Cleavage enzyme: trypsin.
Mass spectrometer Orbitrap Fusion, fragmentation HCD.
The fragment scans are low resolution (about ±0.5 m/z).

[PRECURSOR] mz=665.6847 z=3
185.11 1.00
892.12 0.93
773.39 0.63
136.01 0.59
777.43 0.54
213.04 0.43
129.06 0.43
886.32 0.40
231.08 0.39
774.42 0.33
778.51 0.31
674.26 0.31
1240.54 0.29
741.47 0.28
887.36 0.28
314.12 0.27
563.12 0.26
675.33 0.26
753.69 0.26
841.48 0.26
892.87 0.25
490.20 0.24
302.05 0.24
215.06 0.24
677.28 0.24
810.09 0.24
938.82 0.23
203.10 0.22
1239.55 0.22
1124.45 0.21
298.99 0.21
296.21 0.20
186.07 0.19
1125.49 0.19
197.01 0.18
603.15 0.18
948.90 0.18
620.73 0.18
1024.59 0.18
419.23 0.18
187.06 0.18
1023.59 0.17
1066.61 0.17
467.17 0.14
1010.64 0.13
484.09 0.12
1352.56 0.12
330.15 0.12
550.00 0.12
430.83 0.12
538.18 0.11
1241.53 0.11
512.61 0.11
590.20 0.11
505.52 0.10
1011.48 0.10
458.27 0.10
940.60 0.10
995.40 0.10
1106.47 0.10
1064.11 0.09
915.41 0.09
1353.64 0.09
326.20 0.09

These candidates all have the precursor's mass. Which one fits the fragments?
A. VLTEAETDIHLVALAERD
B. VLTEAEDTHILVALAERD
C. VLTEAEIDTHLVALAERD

Option C. Matched b and y ions per candidate: 18 for A, 16 for B and 22 for C.

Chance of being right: 99%
Annotation: a2 185.11, y16²⁺ 892.12, y7 773.39, b2 213.04, y8 886.32, y7 iso1 774.42, y6 674.26, y13²⁺ 741.47, y8 iso1 887.36, b3 314.12, y10²⁺ 563.12, b14²⁺ 753.69, y15²⁺ 841.48, y4 490.20, y5²⁺ 302.05, y12²⁺ 677.28, y11 1239.55, y10 1124.45, b3-H2O 296.21, y5 603.15, y17²⁺ 948.90, y11²⁺ 620.73, y3 419.23, y9 1023.59, y12 1352.56, y12 iso1 1353.64